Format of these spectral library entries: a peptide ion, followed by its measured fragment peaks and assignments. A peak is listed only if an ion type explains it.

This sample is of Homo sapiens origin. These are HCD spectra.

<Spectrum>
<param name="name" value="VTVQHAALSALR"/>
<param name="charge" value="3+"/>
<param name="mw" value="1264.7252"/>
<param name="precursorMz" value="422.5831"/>
<masses>110.072 173.129 175.119 183.113 201.124 209.104 228.134 288.203 359.240 416.578 419.749 436.234 446.272 466.245 474.774 475.267 483.778 533.313 559.357 574.832 575.329 583.837 630.393 701.431 707.385 838.489 966.550</masses>
<heights>19 65 10 10 42 4 11 3 8 4 54 4 42 4 24 30 10 42 24 3 7 100 35 37 7 35 10</heights>
<ion>"immonium H" "a2" "y1" "b2-H2O" "b2" "int. HA" "int. VQ" "y2" "y3" "precursor-H2O 3+" "y8 2+" "int. VQHA" "y4" "int. TVQH" "y9-H2O 2+" "y9-NH3 2+" "y9 2+" "y10 2+" "y5" "y11-H2O 2+" "y11-NH3 2+" "y11 2+" "y6" "y7" "b7" "y8" "y9"</ion>
</Spectrum>
Conf.: 99%